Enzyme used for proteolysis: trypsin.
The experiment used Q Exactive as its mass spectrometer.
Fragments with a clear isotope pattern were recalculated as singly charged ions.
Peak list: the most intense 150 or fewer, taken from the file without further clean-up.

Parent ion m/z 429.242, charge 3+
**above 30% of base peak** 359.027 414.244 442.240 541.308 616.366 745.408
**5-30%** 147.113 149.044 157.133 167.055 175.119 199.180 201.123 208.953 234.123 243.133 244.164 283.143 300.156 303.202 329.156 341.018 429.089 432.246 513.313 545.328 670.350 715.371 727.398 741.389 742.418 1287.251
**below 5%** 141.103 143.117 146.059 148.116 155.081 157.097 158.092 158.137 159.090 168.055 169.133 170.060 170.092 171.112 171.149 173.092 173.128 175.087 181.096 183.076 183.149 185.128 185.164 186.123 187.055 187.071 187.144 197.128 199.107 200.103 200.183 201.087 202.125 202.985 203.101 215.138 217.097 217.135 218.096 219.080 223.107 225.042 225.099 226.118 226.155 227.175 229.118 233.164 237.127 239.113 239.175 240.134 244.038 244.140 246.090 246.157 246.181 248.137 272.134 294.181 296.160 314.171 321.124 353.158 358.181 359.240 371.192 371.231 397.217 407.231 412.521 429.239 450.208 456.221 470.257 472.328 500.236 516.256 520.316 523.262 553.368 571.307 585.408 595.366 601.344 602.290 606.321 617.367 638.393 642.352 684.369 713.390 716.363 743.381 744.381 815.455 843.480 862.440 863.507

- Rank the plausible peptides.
  - RDGLVEALEGVK (0.99)

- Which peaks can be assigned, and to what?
  442.240: b4 | 414.244: a4 | 616.366: y6 | 541.308: b5 | 745.408: y7 | 432.246: y4 | 513.313: a5 | 303.202: y3 | 670.350: b6 | 147.113: y1 | 545.328: y5 | 329.156: b3 | 727.398: y7-H2O | 157.133: AL-CO internal | 300.156: VEA internal | 201.123: VE-CO internal | 243.133: LE internal | 741.389: b7 | 617.367: y6 13C | 642.352: a6 | 185.128: AL internal | 246.181: y2 | 229.118: VE internal | 215.138: LE-CO internal | 371.192: ALEG internal | 272.134: b2 | 171.112: GL internal | 187.071: EG internal | 183.076: EA-H2O internal | 296.160: EAL-H2O internal | 314.171: EAL internal | 429.239: precursor+++ | 201.087: EA internal | 713.390: a7 | 173.092: EA-CO internal | 143.117: GL-CO internal | 148.116: y1 13C | 202.125: VE-CO internal 13C | 157.097: GV internal | 244.140: a2 | 158.137: AL-CO internal 13C

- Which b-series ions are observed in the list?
  b2, b3, b4, b5, b6 and b7.

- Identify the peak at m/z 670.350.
  m/z 670.350 is labelled b6, which refers to the first 6 residues (RDGLVE), charge 1+.